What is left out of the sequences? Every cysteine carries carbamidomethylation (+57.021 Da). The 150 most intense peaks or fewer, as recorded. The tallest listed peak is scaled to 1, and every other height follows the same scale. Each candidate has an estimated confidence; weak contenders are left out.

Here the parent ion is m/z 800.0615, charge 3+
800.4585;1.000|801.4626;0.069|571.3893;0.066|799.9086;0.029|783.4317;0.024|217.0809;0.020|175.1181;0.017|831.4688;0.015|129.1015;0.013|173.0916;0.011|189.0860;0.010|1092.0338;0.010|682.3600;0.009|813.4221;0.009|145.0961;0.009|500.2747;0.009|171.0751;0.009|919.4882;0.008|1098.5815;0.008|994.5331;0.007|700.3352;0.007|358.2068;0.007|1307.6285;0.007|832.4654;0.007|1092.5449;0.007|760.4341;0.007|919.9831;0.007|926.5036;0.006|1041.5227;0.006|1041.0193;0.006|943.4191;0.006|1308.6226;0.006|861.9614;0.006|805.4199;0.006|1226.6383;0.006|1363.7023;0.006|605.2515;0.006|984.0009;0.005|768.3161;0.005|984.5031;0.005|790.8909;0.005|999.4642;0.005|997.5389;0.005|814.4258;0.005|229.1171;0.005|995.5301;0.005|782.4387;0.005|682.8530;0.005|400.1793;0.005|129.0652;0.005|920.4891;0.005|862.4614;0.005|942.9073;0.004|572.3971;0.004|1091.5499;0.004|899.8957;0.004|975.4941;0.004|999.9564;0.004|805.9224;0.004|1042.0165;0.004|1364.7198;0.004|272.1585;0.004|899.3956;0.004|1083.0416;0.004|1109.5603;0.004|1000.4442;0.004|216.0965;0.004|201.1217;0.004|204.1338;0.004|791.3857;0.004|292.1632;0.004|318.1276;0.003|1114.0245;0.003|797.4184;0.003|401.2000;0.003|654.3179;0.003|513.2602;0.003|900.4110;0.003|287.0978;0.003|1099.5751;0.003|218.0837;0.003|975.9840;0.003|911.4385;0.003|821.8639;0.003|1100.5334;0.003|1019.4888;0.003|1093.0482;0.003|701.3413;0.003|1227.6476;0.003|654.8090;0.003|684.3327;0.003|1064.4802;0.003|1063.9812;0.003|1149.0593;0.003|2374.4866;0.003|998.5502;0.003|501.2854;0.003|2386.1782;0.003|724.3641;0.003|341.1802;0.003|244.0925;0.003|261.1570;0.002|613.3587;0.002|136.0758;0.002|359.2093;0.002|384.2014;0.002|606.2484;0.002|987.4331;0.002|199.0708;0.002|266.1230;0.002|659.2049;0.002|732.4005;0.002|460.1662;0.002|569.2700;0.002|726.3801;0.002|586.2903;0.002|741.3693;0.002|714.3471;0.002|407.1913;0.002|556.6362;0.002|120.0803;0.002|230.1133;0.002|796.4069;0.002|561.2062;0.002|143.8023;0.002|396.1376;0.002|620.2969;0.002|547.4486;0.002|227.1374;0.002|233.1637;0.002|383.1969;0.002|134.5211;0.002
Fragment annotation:
- y2 +NK, 261.1570
- y3 +P, 358.2068
- y5 +NN, 586.2903
- y6 +N, 700.3352
- y7 +I, 813.4221
- y8 +I, 926.5036
- y9 +A, 997.5389
- y10 +T, 1098.5815
- y11 +Q, 1226.6383
- y12 +H, 1363.7023
- y12++, 682.3600
- y14++ +FV, 805.4199
- y15++ +I, 861.9614
- y16++ +D, 919.4882
- y17++ +E, 984.0009
- y18++ +N, 1041.0193
- y19++ +T, 1091.5499
- y20++ +D, 1149.0593
- b2 +TD, 217.0809
- b3 +T, 318.1276
- b5 +NE, 561.2062
- y1-H2O, 129.1015
- y3-NH3, 341.1802
- y5-NH3, 569.2700
- y7-NH3, 796.4069
- y17-NH3++, 975.4941
- y19-NH3++, 1083.0416
- b2-H2O, 199.0708
- b6-NH3, 659.2049
- a2, 189.0860
- int FVH, 384.2014
- int DTNE, 460.1662
- immonium F, 120.0803
- b2 iso1, 218.0837
- y3 iso1, 359.2093
- y6 iso1, 701.3413
- y14++ iso1, 805.9224
- y7 iso1, 814.4258
- y15++ iso1, 862.4614
- y16++ iso1, 919.9831
- y16++ iso2, 920.4891
- y17++ iso1, 984.5031
- y9 iso1, 998.5502
- y18++ iso1, 1041.5227
- y18++ iso2, 1042.0165
- y11 iso1, 1227.6476
Best hit: TDTNEDIFVHQTAIINNNPNK (prob. 99%)
Modified residues: none | Elemental formula: C102H160N30O37 | Monoisotopic mass: 2397.1561 Da | Precursor error: +2.8 ppm | Protein's organism: Caenorhabditis elegans | Neutral mass: 2397.163 Da

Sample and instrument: Organism: Caenorhabditis elegans. Recorded for this sample: material: embryos; treatment: heat stress (26 °C); extract: GFP-Trap immunoprecipitation. For digestion, trypsin was used. Fragmentation: HCD; instrument: Orbitrap Exploris 480.